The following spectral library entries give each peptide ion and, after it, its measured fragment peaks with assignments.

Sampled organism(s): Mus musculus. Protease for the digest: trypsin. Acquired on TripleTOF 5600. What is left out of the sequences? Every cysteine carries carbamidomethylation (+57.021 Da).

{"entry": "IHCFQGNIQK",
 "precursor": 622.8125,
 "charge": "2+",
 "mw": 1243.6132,
 "ms2": [[110.072,893,"imm(H)"],[129.104,796,"y1-H2O"],[166.065,388],[223.158,388,"a2"],[234.125,592],[235.078,495],[251.152,939,"b2"],[252.105,415],[257.151,388],[258.151,942],[267.109,388],[275.173,388,"y2"],[280.116,596],[285.148,388],[329.156,388],[336.143,291],[388.248,317,"y3"],[405.170,317],[411.182,390,"b3"],[427.154,293],[436.168,291,"internal CFQ"],[531.294,301],[532.284,327],[559.321,487,"y5"],[566.278,487,"y9(2+)"],[601.317,293],[611.281,293],[684.378,803],[744.277,689],[757.429,220],[800.375,291],[804.409,388],[805.440,291],[834.471,291],[857.370,495,"b7"],[862.414,388],[912.441,196],[925.404,196],[931.432,220],[939.456,194],[941.455,220],[955.466,194],[977.446,293,"y8-NH3"],[985.452,194],[993.485,388],[994.475,1000,"y8"],[994.509,485],[1003.440,194],[1032.448,194]]}
Conf.: firm, 99%

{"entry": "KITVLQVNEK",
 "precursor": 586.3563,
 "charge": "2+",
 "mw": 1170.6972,
 "ms2": [[101.073,139],[129.102,1000,"y1-H2O"],[136.076,882],[143.118,190],[175.120,411],[187.145,332],[197.165,323],[201.123,280],[215.143,182],[221.090,160],[224.177,178,"b2-H2O"],[233.133,168],[235.074,168],[235.147,161],[240.097,137],[242.150,309],[242.184,160,"b2"],[244.090,138],[258.142,230,"y2-H2O"],[276.156,183,"y2"],[284.165,143],[312.168,239],[314.207,151],[329.198,211],[341.219,214],[355.158,139],[370.172,211],[373.171,141,"y3-NH3"],[387.197,729],[390.198,345,"y3"],[400.228,140],[417.188,131],[489.262,239,"y4"],[489.275,141],[515.287,319],[520.257,137],[577.244,152],[583.281,138],[617.309,149],[617.335,166,"y5"],[640.295,199],[644.343,298],[656.296,131],[657.366,315],[730.388,191],[730.409,262,"y6"],[772.401,214],[785.409,270],[856.449,178],[859.400,156],[859.421,174],[859.444,299],[860.420,415],[923.414,145],[930.490,131],[930.517,514,"y8"],[930.547,253],[957.497,323],[970.463,212],[971.447,195],[987.477,139],[988.480,286],[1043.606,220,"y9"],[1100.564,235]]}
Conf.: firm, 99%

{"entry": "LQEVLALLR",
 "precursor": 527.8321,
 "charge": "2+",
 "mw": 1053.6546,
 "ms2": [[120.084,685],[131.120,161],[136.077,360],[175.118,522,"y1"],[201.121,172],[208.098,202],[211.125,213],[225.123,202,"b2-NH3"],[226.152,172],[227.107,202],[229.118,283],[242.151,323,"b2"],[277.142,172],[283.145,242],[298.211,253,"internal LAL"],[311.144,162],[324.198,240],[334.125,214],[342.208,264],[357.198,172],[371.194,132,"b3"],[384.264,283,"y3-NH3"],[401.288,161,"y3"],[413.240,321,"internal EVLA"],[427.259,162],[453.246,143],[472.317,532,"y4"],[476.262,133],[524.281,121],[574.294,121],[585.407,604,"y5"],[658.390,121],[684.453,203],[684.493,364],[686.393,161],[711.376,121],[757.498,121],[795.523,202,"y7-H2O"],[807.427,81],[813.518,1000,"y7"],[813.560,364],[824.460,242],[887.548,81],[895.472,81],[922.541,82],[924.545,253,"y8-NH3"],[934.495,173],[941.577,283,"y8"],[952.557,81],[966.512,92],[989.594,81],[1006.580,81],[1023.585,81],[1025.571,161],[1035.554,81],[1102.650,122],[1105.601,132],[1331.760,161]]}
Conf.: firm, 99%

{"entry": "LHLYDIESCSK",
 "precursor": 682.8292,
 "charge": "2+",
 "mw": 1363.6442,
 "ms2": [[110.072,131,"imm(H)"],[129.104,44],[136.074,22,"imm(Y)"],[147.112,24,"y1"],[166.061,150],[178.133,55],[201.122,40,"internal DI-CO"],[206.131,22],[216.132,31,"y2-H2O"],[223.157,234,"a2"],[229.118,47,"internal DI"],[233.143,23,"b2-H2O"],[234.125,349],[234.145,115,"y2"],[243.132,27,"internal IE"],[244.096,25],[248.075,33],[249.162,49],[251.152,1000,"b2"],[277.153,30,"internal LY"],[279.093,31],[279.106,24],[330.171,39],[346.175,27],[346.223,55,"b3-H2O"],[359.101,29],[364.191,29],[364.232,265,"b3"],[377.152,25,"y3-NH3"],[392.183,102,"internal LYD"],[394.174,133,"y3"],[396.202,49],[414.208,27],[442.209,27],[446.156,23],[463.192,30,"y4-H2O"],[477.267,26],[481.205,229,"y4"],[505.263,27,"internal LYDI"],[521.208,22],[521.235,36],[529.247,38],[592.229,42,"y5-H2O"],[608.260,22],[610.234,78],[610.258,138,"y5"],[624.313,31,"b5-H2O"],[626.283,75,"y10(2+)"],[626.306,31],[642.300,27],[642.319,38,"b5"],[723.326,147,"y6"],[723.356,45],[755.406,36,"b6"],[771.368,25],[787.422,30],[838.352,154,"y7"],[838.391,49],[887.492,23],[1001.400,181],[1001.424,284,"y8"],[1001.453,84],[1114.503,583,"y9"],[1114.562,33]]}
Conf.: firm, 99%

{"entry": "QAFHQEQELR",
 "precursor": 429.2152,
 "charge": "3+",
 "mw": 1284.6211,
 "ms2": [[101.074,177],[102.056,150,"imm(E)"],[110.073,1000,"imm(H)"],[120.082,406,"imm(F)"],[129.099,125],[154.098,177],[155.083,203],[158.091,226,"y1-NH3"],[166.058,152],[175.122,402,"y1"],[182.094,354,"b2-H2O"],[197.133,176],[212.105,451],[240.104,202],[241.080,152],[257.141,265,"internal FH-CO"],[268.109,126],[270.863,152],[271.172,126,"y2-NH3"],[285.136,428,"internal FH"],[288.203,727,"y2"],[308.161,152],[329.161,251,"b3-H2O"],[332.138,150],[332.882,527],[338.169,101],[356.186,127],[358.147,101],[360.133,201],[369.139,177],[384.191,101],[399.240,189,"y3-H2O"],[417.249,251,"y3"],[435.196,108,"b7(2+)"],[438.226,430],[439.208,253],[466.220,126,"b4-H2O"],[467.220,209],[483.292,116],[484.230,152,"b4"],[497.228,101],[501.250,76],[513.317,152],[526.258,76],[528.274,426,"y4-NH3"],[545.300,127,"y4"],[562.363,76],[573.282,76],[574.292,134],[579.402,76],[595.256,152,"b5-NH3"],[659.343,89],[674.347,202,"y5"],[723.336,108],[724.296,83,"b6-NH3"],[741.327,101,"b6"],[741.376,140],[749.343,76],[750.343,83],[754.331,57],[767.372,126],[785.388,177,"y6-NH3"],[802.409,201,"y6"],[904.422,101]]}
Conf.: firm, 99%